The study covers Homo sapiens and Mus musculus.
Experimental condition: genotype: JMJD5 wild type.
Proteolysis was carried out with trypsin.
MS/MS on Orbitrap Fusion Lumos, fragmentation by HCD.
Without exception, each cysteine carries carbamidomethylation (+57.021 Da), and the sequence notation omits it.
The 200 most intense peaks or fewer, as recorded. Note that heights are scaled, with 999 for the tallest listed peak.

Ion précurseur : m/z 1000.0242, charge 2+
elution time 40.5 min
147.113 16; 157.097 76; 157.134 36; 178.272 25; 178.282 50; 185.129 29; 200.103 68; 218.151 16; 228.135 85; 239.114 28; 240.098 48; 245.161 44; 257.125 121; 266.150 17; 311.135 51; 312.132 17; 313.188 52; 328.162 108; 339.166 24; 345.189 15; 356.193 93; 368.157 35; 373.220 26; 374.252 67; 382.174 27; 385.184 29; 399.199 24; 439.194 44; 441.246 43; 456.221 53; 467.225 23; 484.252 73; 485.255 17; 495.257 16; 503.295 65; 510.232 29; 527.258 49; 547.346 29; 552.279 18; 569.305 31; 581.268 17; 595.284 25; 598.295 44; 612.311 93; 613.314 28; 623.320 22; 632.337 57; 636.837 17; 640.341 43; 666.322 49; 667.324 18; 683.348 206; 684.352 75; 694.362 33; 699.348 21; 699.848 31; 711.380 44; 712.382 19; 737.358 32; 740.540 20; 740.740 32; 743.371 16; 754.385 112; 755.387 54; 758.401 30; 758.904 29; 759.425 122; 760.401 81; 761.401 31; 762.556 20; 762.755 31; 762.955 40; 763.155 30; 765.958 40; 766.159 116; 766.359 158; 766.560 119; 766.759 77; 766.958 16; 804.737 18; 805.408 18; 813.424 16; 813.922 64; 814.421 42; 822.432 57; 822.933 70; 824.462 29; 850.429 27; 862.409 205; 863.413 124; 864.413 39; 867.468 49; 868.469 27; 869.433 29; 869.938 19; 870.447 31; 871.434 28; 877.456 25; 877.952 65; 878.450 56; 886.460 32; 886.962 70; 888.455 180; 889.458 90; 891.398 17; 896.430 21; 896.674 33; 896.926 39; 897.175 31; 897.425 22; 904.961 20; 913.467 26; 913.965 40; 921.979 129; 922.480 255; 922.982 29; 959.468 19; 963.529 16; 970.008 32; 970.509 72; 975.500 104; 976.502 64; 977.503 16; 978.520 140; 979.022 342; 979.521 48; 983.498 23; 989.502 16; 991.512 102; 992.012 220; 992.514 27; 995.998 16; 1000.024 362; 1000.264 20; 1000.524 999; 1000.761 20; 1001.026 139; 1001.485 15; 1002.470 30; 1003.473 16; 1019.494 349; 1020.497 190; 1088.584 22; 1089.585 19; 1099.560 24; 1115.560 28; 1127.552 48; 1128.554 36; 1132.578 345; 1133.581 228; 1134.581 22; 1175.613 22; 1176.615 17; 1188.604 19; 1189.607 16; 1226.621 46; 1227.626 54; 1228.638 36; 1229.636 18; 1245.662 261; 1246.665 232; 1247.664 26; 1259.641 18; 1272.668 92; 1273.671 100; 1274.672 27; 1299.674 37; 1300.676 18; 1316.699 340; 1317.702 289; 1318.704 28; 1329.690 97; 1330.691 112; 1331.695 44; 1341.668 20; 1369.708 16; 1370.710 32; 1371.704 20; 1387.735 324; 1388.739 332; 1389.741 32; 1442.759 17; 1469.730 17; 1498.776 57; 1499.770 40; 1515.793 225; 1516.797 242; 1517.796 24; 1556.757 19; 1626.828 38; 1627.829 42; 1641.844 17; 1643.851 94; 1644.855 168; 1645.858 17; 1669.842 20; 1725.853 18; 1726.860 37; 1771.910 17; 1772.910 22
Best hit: [+43.0058]-LAQQQAALLMQQEERAK (0.60)
Neutral mass: 1998.034 Da
Labelled peaks: y1 = 147.113; b1 = 157.097; internal AL-CO = 157.134; internal AL = 185.129; internal AQ = 200.103; y2 = 218.151; b2 = 228.135; internal QQ = 257.125; internal AQQ = 328.162; b3-NH3 = 339.166; b3 = 356.193; y3 = 374.252; internal QQQ = 385.184; internal QQAA = 399.199; internal AQQQ = 456.221; b4-NH3 = 467.225; b4 = 484.252; b4 iso1 = 485.255; y4 = 503.295; b5-NH3 = 595.284; b5 = 612.311; b5 iso1 = 613.314; y5 = 632.337; b6-NH3 = 666.322; b6-NH3 iso1 = 667.324; b6 = 683.348; b6 iso1 = 684.352; b7-NH3 = 737.358; y6-NH3 = 743.371; b7 = 754.385; b7 iso1 = 755.387; y13++ = 758.401; y13++ iso1 = 758.904; y6 = 760.401; y6 iso1 = 761.401; y14-H2O++ = 813.424; y14-NH3++ = 813.922; y14-NH3++ iso1 = 814.421; y14++ = 822.432; y14++ iso1 = 822.933; b8 = 867.468; b8 iso1 = 868.469; y7-H2O = 870.447; y7-NH3 = 871.434; y15-H2O++ = 877.456; y15-NH3++ = 877.952; y15-NH3++ iso1 = 878.450; y15++ = 886.460; y7 = 888.455; y7 iso1 = 889.458; y16-NH3++ = 913.467; y16-NH3++ iso1 = 913.965; y16++ = 921.979; y16++ iso1 = 922.480; y16++ iso2 = 922.982; b9-NH3 = 963.529; precursor-NH3++ = 991.512; precursor-NH3++ iso1 = 992.012; precursor-NH3++ iso2 = 992.514; precursor++ = 1000.024; y8-NH3 = 1002.470; y8-NH3 iso1 = 1003.473; y8 = 1019.494; y8 iso1 = 1020.497; y9-NH3 = 1115.560; y9 = 1132.578; y9 iso1 = 1133.581; y9 iso2 = 1134.581; y10 = 1245.662; y10 iso1 = 1246.665; y10 iso2 = 1247.664; y11-NH3 = 1299.674; y11-NH3 iso1 = 1300.676; y11 = 1316.699; y11 iso1 = 1317.702; y11 iso2 = 1318.704; y12-NH3 = 1370.710; y12-NH3 iso1 = 1371.704; y12 = 1387.735; y12 iso1 = 1388.739; y12 iso2 = 1389.741; y13-NH3 = 1498.776; y13-NH3 iso1 = 1499.770; y13 = 1515.793; y13 iso1 = 1516.797; y13 iso2 = 1517.796; y14-NH3 = 1626.828; y14-NH3 iso1 = 1627.829; y14 = 1643.851; y14 iso1 = 1644.855; y14 iso2 = 1645.858; y15 = 1771.910; y15 iso1 = 1772.910